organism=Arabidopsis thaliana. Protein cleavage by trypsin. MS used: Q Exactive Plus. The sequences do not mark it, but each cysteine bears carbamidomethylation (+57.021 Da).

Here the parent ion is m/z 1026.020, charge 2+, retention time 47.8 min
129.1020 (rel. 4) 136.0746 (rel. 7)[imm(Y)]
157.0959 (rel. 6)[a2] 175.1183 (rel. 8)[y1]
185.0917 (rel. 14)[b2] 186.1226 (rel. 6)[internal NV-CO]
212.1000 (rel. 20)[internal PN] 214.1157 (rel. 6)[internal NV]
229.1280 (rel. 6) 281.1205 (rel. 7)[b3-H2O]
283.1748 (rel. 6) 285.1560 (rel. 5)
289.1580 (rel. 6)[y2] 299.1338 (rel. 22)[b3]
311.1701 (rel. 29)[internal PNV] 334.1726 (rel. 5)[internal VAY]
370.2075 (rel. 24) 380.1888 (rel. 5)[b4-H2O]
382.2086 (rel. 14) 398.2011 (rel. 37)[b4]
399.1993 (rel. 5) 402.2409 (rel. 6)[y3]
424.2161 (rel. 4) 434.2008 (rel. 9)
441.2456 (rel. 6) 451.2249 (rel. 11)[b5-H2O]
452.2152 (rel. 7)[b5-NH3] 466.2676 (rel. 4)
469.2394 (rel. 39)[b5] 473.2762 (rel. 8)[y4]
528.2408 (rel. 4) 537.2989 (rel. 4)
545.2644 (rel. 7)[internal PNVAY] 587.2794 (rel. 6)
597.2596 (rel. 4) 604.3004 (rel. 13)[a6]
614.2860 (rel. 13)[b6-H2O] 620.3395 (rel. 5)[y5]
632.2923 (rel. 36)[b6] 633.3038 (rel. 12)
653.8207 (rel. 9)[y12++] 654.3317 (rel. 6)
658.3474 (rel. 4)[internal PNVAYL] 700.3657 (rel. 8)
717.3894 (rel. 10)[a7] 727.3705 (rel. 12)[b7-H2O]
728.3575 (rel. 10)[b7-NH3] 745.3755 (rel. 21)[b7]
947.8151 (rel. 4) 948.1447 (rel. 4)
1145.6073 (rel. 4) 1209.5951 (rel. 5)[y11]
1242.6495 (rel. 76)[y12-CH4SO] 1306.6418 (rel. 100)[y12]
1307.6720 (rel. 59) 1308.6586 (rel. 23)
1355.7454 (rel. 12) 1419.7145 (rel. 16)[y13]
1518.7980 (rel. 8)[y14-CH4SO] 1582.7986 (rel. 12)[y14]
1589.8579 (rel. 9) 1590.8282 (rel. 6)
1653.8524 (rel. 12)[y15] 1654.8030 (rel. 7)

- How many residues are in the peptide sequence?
  It has 19 residues.

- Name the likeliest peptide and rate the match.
  #1 SPNVAYLPGGQSM(ox)LFALNR (prob. 99%)

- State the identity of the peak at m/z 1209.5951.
  mz=1209.5951; ion=y11; description=the last 11 residues (GGQSMLFALNR), charge 1+

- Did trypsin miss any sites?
  None.